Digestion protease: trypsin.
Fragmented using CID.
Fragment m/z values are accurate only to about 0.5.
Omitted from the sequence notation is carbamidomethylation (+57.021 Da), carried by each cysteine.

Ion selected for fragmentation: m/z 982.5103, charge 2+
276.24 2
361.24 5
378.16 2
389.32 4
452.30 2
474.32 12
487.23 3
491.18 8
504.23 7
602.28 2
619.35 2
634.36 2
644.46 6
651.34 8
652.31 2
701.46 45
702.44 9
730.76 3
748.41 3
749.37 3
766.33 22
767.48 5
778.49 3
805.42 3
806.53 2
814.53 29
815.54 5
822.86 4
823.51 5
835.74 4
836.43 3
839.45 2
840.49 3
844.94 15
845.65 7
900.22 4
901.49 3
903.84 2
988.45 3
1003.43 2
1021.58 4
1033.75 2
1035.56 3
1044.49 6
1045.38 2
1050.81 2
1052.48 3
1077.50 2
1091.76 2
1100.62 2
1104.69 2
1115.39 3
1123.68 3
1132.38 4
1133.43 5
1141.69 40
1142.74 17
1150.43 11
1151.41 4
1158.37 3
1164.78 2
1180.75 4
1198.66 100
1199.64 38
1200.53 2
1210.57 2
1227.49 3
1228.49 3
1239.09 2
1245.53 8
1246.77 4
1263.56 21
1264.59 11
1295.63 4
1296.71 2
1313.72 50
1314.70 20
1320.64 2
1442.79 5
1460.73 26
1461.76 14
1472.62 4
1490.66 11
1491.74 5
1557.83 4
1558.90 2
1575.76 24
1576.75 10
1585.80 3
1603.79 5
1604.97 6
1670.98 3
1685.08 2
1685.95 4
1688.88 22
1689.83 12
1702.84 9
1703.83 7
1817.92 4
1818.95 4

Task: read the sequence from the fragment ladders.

The precursor appears at m/z 982.5103 with charge 2+; its neutral mass is 1963.006 Da.

y-ion series, C-terminus onward, starting at 19.018 (water plus a proton):
y? 474.32: +455.30 = a gap, left open
y? 644.46: +170.14 = maybe A + V, or G + L/I; order not shown
y? 701.46: +57.00 = G
y? 814.53: +113.07 = L/I
y? 1141.69: +327.16 = a gap, left open
y? 1198.66: +56.97 = G
y? 1313.72: +115.06 = D
y? 1460.73: +147.01 = F
y? 1575.76: +115.03 = D
y? 1688.88: +113.12 = L/I
Between the last y ion and the whole peptide (MH+): 275.13 = maybe C(+57.02) + D, or F + K/Q, or K/Q + M(+15.99); order not shown

From a start of one proton (1.007), the b ions read from the N-terminal end:
b2 276.24: +275.23 = maybe C(+57.02) + D, or F + K/Q, or K/Q + M(+15.99); order not shown
b3 389.32: +113.08 = L/I
b4 504.23: +114.91 = D
b5 651.34: +147.11 = F
b6 766.33: +114.99 = D
b7 823.51: +57.18 = G
b9 1021.58: +198.07 = maybe P + T, or V + V; order not shown
b10 1150.43: +128.85 = E
b11 1263.56: +113.13 = L/I
b12 1320.64: +57.08 = G
b14 1490.66: +170.02 = maybe A + V, or G + L/I; order not shown
b15 1603.79: +113.13 = L/I
b16 1702.84: +99.05 = V
b17 1817.92: +115.08 = D
Last b -> MH+ - H2O (whole peptide): 128.08 = K/Q

These singly charged ions give only part of the sequence: <gap 275.23>LDFDG<gap 198.07>ELG<gap 170.02>LVD(K/Q). Mass does not tell L from I, so L stands for either.

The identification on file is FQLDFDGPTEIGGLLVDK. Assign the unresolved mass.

275.23 = FQ (calculated 275.127)
198.07 = PT (calculated 198.100)
170.02 = GL (calculated 170.106)
Total: 1962.994 Da calculated, 1963.006 Da from the precursor.

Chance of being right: 99%
Peak assignments:
- 1198.66: y12
- 1313.72: y13
- 701.46: y7
- 1141.69: y11
- 1199.64: y12 M+1
- 814.53: y8
- 1460.73: y14
- 1575.76: y15
- 766.33: b6
- 1688.88: y16
- 1263.56: b11
- 1314.70: y13 M+1
- 1142.74: y11 M+1
- 844.94: y16 2+
- 1461.76: y14 M+1
- 474.32: y4
- 1689.83: y16 M+1
- 1150.43: b10
- 1490.66: b14
- 1264.59: b11 M+1
- 1576.75: y15 M+1
- 1702.84: b16
- 702.44: y7 M+1
- 651.34: b5
- 1245.53: b11-H2O
- 1703.83: b16 M+1
- 504.23: b4
- 1604.97: b15 M+1
- 644.46: y6
- 1603.79: b15
- 815.54: y8 M+1
- 823.51: b7
- 767.48: b6 M+1
- 1133.43: b10-NH3
- 1491.74: b14 M+1
- 1442.79: y14-H2O
- 1817.92: b17
- 1818.95: b17 M+1
- 1021.58: b9
- 1180.75: y12-H2O
- 389.32: b3
- 1472.62: b14-H2O
- 1295.63: y13-H2O
- 1557.83: y15-H2O
- 1151.41: b10 M+1
- 748.41: b6-H2O
- 805.42: b7-H2O
- 1123.68: y11-H2O
- 487.23: b4-NH3
- 1585.80: b15-H2O
- 1558.90: y15-H2O M+1
- 276.24: b2
- 652.31: b5 M+1
- 1003.43: b9-H2O
- 806.53: b7-H2O M+1
- 634.36: b5-NH3
- 1320.64: b12